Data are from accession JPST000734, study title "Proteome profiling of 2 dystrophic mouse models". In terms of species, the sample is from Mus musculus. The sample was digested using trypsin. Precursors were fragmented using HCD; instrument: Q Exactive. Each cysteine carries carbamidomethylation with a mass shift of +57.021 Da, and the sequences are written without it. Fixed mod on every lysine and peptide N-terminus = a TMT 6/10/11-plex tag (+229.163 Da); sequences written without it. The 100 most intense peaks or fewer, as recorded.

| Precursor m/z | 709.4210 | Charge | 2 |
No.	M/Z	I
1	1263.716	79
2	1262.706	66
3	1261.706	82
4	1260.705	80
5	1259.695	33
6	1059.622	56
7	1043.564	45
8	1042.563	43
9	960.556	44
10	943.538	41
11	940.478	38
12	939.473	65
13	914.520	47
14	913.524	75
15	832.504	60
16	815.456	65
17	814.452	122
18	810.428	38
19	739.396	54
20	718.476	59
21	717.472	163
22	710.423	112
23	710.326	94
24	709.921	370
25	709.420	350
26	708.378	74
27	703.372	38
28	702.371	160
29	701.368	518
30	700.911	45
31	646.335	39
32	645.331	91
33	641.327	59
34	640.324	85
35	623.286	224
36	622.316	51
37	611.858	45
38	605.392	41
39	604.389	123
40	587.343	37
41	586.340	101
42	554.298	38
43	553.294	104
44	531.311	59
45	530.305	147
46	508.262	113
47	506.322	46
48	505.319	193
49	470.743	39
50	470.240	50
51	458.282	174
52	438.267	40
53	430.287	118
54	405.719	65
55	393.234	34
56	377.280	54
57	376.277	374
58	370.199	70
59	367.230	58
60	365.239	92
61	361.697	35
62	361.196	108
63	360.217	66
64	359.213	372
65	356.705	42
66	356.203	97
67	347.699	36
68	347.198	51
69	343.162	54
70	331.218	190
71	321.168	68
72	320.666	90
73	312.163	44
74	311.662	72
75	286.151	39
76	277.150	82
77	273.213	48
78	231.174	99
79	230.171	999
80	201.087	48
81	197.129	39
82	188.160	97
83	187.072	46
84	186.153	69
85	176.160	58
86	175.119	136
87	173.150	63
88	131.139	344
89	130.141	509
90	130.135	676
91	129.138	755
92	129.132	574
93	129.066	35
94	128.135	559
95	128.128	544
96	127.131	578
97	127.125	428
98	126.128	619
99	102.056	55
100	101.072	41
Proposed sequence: EVQDIVEK
Estimated confidence: firm, 99%
Close rivals: n/a
Chemical formula: C57[13C]8H110N12[15N]2O20; Backbone bonds with an ion: 7 of 7; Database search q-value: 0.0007; Protein match: Rab5 GDP/GTP exchange factor (Rabgef1, Q9JM13); Residues: 448-455; Precursor neutral mass: 1416.827 Da; Order taken from the database: none
Ion assignments: 230.171 intact tag; 129.138 reporter ion; 130.135 reporter ion; 126.128 reporter ion; 127.131 reporter ion; 129.132 reporter ion; 128.135 reporter ion; 128.128 reporter ion; 701.368 b4; 130.141 reporter ion; 127.125 reporter ion; 376.277 y1; 359.213 b1; 709.921 precursor 2+ iso1; 709.420 precursor 2+; 131.139 reporter ion; 505.319 y2; 331.218 a1; 458.282 b2; 717.472 y4; 702.371 b4 iso1; 604.389 y3; 814.452 b5; 430.287 a2; 710.423 precursor 2+ iso2; 586.340 b3; 231.174 intact tag iso1; 913.524 b6; 360.217 b1 iso1; 815.456 b5 iso1; 832.504 y5; 718.476 y4 iso1; 1059.622 y7; 102.056 imm E; 377.280 y1 iso1; 343.162 int(VQD); 914.520 b6 iso1; 506.322 y2 iso1; 1043.564 b7 iso1; 700.911 precursor-NH3 2+; 960.556 y6; 1042.563 b7; 605.392 y3 iso1; 101.072 imm Q; 943.538 y6-NH3; 703.372 b4 iso2; 587.343 b3 iso1
Likely also present: HADSVAELGEQIDNLQR (3+), giving 175.119 y1; 438.267 b2; 530.305 y4; 553.294 b3; 640.324 b4; 645.331 y5; 739.396 b5; 810.428 b6; 939.473 b7